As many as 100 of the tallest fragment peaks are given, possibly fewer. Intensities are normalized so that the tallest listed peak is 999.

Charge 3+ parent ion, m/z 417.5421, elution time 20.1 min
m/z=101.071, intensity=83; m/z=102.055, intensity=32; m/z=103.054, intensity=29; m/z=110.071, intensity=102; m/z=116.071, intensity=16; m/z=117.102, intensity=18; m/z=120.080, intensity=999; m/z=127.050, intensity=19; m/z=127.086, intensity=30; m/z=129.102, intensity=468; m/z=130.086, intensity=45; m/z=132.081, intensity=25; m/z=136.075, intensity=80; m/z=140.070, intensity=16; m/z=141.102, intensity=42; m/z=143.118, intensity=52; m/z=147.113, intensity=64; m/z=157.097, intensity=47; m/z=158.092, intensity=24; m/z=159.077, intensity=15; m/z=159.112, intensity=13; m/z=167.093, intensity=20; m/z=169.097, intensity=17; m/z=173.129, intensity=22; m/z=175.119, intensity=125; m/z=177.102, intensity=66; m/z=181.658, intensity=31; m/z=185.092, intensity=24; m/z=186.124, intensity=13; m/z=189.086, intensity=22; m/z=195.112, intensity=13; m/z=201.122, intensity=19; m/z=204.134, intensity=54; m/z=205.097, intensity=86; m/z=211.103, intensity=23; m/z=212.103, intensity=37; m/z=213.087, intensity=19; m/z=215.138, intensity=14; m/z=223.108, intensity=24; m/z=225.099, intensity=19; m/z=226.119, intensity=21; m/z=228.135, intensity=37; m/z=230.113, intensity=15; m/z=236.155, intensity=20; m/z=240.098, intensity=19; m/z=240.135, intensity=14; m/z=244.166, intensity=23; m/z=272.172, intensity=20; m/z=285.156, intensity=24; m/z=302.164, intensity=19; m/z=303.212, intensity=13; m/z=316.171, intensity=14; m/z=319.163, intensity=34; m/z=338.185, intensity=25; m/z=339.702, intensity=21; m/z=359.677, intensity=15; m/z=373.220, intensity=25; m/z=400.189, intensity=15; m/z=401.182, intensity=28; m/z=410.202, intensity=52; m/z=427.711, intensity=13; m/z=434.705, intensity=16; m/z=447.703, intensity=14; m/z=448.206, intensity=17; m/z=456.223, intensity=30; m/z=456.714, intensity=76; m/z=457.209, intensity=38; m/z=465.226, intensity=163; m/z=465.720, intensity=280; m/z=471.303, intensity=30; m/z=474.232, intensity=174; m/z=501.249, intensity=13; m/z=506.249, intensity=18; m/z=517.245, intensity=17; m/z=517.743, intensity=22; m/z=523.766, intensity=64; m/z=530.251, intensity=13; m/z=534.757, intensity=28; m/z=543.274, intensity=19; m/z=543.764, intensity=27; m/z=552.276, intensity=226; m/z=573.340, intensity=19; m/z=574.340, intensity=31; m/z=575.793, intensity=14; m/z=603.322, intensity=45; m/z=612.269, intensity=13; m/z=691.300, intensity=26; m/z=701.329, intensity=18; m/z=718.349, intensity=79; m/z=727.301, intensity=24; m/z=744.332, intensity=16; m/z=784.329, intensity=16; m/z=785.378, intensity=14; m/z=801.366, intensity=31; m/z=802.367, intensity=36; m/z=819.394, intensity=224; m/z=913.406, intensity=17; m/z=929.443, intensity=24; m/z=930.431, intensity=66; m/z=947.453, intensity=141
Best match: FGVQTDRQD[+57.0215]K (0.75)
Precursor neutral mass: 1249.604 Da
Fragment ions: 101.071 -> immonium Q; 120.080 -> immonium F; 129.102 -> y1-H2O; 130.086 -> y1-NH3; 147.113 -> y1; 157.097 -> internal GV; 177.102 -> a2; 205.097 -> b2; 212.103 -> internal QT-H2O; 228.135 -> internal VQ; 230.113 -> internal QT; 285.156 -> internal GVQ; 302.164 -> y4^2; 319.163 -> y2; 359.677 -> y5^2; 410.202 -> y6^2; 465.226 -> y7-H2O^2; 465.720 -> y7-NH3^2; 474.232 -> y7^2; 523.766 -> y8^2; 543.274 -> y9-H2O^2; 543.764 -> y9-NH3^2; 552.276 -> y9^2; 603.322 -> y4; 701.329 -> y5-NH3; 718.349 -> y5; 802.367 -> y6-NH3; 819.394 -> y6; 929.443 -> y7-H2O; 930.431 -> y7-NH3; 947.453 -> y7

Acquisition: In terms of species, the sample is from Mus musculus. The proteins were cleaved with trypsin. Data were collected with HCD fragmentation on Orbitrap Eclipse.